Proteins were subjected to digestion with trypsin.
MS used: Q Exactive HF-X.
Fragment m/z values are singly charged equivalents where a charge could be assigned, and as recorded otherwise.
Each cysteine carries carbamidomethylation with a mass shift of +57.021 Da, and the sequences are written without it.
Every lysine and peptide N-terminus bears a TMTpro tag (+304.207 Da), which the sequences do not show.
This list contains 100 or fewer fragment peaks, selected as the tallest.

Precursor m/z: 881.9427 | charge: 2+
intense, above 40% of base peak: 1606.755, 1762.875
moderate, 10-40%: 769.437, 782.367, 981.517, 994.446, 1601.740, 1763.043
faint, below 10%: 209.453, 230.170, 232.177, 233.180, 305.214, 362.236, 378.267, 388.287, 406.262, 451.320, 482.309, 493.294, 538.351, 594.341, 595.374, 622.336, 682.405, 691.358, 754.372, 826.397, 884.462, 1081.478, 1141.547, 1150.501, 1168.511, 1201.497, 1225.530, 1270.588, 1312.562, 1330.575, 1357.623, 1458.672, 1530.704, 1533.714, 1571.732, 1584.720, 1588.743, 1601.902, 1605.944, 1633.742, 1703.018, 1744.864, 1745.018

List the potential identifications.
TSECPDSSGSK [almost certain, 99%]

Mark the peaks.
1762.88: p, 981.52: y7, 769.44: y5, 994.45: b6, 782.37: b4, 622.34: b3, 406.26: b1, 1141.55: y8, 595.37: y3, 1357.62: y10, 754.37: a4, 451.32: y1, 305.21: intact tag, 682.41: y4, 538.35: y2, 1081.48: b7, 493.29: b2, 1168.51: b8, 1312.56: b10, 1270.59: y9, 594.34: a3, 1225.53: b9, 884.46: y6, 1150.50: b8-H2O, 378.27: a1

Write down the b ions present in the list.
b1, b2, b3, b4, b6, b7, b8, b9 and b10.

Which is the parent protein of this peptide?
Microtubule-associated protein (MAP4, A0A9F5IVT9), residues 1956 to 1966.

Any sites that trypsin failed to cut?
No missed cleavages.